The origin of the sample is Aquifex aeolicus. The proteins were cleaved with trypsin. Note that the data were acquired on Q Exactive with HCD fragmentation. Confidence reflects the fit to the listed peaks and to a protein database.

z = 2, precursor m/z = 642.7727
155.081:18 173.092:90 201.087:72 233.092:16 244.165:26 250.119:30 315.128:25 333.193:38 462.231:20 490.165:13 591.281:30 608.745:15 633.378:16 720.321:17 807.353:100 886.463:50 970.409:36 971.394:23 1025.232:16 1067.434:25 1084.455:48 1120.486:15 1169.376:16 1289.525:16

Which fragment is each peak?
y2 +WK at 333.193, y3 +E at 462.231, y4 +E at 591.281, y5 +E at 720.321, y6 +S at 807.353, y7 +Y at 970.409, y8 +N at 1084.455, b2 +AE at 201.087, b3 +N at 315.128, y8-NH3 at 1067.434, a2 at 173.092

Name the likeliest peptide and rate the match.
AENYSEEEWK
Posterior probability: 0.99
Next best: none

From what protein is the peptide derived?
Dehydrogenase (udh, O67126), residues 197 to 206.

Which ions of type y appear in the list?
y2, y3, y4, y5, y6, y7 and y8.

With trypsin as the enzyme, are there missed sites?
No missed sites.

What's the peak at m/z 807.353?
Ion: y6. m/z: 807.353. Corresponds to the last 6 residues (SEEEWK), charge 1+.